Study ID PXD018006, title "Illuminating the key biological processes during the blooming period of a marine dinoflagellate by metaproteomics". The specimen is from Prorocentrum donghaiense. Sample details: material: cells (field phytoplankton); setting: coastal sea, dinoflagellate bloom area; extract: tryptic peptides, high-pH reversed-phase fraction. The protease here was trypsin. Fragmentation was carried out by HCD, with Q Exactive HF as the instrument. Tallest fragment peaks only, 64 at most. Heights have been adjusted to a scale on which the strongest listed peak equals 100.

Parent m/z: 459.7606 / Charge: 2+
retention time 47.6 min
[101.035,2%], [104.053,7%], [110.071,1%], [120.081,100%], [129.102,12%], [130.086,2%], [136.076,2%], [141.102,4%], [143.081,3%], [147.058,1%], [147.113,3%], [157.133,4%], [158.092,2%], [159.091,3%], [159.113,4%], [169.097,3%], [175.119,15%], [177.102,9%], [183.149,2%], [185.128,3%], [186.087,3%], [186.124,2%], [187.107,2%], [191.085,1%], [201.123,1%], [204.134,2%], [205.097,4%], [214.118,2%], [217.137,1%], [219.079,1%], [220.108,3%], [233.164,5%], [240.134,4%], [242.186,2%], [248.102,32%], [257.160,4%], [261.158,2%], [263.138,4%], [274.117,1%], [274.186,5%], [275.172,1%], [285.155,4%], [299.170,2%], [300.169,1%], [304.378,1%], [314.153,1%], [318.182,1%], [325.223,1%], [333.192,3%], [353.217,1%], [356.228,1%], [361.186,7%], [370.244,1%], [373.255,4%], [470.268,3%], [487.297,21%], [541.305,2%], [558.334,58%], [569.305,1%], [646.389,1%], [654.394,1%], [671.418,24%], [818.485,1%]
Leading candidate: [+43.0058]-GFIANVVR (0.45) / [+43.0058]-GFLANVVR (0.45)
The I/L forms fit the peaks equally well.
Marked peaks, assuming the first: 175.12 [y1], 274.19 [y2], 373.26 [y3], 487.30 [y4], 558.33 [y5], 671.42 [y6], 818.49 [y7], 101.04 [b1], 248.10 [b2], 361.19 [b3], 158.09 [y1-NH3], 257.16 [y2-NH3], 356.23 [y3-NH3], 470.27 [y4-NH3], 541.31 [y5-NH3], 654.39 [y6-NH3], 220.11 [a2], 333.19 [a3], 157.13 [int IA-CO], 185.13 [int IA], 186.09 [int AN], 186.12 [int NV-CO], 214.12 [int NV], 233.16 [int FI-CO], 261.16 [int FI], 285.16 [int ANV], 299.17 [int IAN], 120.08 [immonium F]